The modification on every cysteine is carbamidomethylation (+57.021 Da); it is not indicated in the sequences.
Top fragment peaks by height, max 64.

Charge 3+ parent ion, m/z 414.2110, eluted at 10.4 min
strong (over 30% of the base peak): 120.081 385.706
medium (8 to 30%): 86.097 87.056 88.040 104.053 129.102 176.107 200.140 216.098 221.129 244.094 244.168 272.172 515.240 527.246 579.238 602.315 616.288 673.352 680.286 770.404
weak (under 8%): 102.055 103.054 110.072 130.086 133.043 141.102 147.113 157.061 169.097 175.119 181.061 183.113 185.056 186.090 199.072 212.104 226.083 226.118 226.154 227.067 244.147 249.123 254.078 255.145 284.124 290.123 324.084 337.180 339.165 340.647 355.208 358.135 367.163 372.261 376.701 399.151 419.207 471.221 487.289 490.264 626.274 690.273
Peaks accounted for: y1 +K (147.113), y2 +P (244.168), y3 +K (372.261), y4 +D (487.289), y4 2+ (244.147), y5 +D (602.315), y6 +A (673.352), y6 2+ (337.180), y7 +P (770.404), y7 2+ (385.706), b2 +NE (244.094), b3 +N (358.135), b4 +L (471.221), y1-H2O (129.102), y1-NH3 (130.086), y2-H2O (226.154), y7-H2O 2+ (376.701), y9-H2O 2+ (490.264), b2-H2O (226.083), b2-NH3 (227.067), a1 (87.056), a2 (216.098), PAD internal (284.124), PADD internal (399.151), PADDK internal (527.246), Imm-L/I (86.097), Imm-D (88.040), Imm-E (102.055)
Proposed sequence: NENLPADDKPK - 99%
Modifications: none | Theoretical neutral mass: 1239.6095 Da | Precursor mass error: +1.3 ppm | Intensity explained: 42% | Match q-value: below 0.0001 | Precursor neutral mass: 1239.611 Da

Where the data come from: Proteolysis was carried out with trypsin. For these spectra the fragmentation method was HCD.